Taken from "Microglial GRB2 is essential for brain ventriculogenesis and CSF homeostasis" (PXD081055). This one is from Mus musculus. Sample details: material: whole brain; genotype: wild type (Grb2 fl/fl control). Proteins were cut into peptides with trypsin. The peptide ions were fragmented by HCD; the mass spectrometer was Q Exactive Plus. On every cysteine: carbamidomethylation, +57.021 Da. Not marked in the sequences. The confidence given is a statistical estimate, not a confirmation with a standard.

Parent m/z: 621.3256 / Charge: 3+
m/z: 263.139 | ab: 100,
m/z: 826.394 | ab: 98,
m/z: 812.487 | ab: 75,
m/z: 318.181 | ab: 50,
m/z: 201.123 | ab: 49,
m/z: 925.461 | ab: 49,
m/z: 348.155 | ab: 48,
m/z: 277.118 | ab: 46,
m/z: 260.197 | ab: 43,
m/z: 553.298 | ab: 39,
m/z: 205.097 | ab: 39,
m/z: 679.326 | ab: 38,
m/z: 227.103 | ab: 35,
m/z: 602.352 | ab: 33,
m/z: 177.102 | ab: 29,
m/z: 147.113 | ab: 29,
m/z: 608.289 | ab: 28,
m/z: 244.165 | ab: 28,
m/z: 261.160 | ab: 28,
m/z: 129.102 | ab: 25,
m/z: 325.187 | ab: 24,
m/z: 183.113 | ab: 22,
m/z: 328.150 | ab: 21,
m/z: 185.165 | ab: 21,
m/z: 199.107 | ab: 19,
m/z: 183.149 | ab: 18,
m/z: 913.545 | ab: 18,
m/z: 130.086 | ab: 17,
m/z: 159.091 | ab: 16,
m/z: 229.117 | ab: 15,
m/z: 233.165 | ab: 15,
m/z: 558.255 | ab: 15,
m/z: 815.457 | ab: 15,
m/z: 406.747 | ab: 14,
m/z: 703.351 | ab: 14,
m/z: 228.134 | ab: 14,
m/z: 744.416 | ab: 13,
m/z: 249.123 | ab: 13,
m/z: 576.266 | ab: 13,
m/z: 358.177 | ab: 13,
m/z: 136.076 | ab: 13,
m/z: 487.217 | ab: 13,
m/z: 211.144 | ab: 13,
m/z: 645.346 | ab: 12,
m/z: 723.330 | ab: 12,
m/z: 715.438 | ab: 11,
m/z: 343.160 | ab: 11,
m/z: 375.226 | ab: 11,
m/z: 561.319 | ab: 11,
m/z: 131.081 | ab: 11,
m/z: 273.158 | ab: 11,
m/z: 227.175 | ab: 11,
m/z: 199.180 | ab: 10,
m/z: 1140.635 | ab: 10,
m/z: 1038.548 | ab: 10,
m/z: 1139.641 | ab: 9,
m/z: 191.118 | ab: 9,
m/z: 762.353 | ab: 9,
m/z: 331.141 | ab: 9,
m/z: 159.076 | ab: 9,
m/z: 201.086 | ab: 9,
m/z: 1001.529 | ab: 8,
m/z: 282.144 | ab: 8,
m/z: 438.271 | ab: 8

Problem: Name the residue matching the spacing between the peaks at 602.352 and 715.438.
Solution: Difference 113.086, in line with leucine or isoleucine (L/I) (residue mass 113.084).

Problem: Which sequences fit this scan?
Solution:
#1 EVFEAFPETPINIDIK, probability 99%

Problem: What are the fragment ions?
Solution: y1-H2O+ 129.102, y1-NH3+ 130.086, y1+ 147.113, a2+ 201.123, b2+ 229.117, y2+ 260.197, internal PIN 325.187, internal PET 328.150, internal NID 343.160, internal FEA 348.155, b3-H2O+ 358.177, y3+ 375.226, y7++ 406.747, internal PINI 438.271, b4-H2O+ 487.217, internal PINID 553.298, b5-H2O+ 558.255, y10-H2O++ 561.319, b5+ 576.266, y5+ 602.352, y6+ 715.438, b6+ 723.330, y7+ 812.487, y8+ 913.545, y10+ 1139.641, y10+ isotope 1140.635
Likely interfering peptide: GFLVFAGCLMK (2+), giving b2+ 205.097, b3+ 318.181, y5+ 608.289, y6+ 679.326, y7+ 826.394, y8+ 925.461, y9+ 1038.548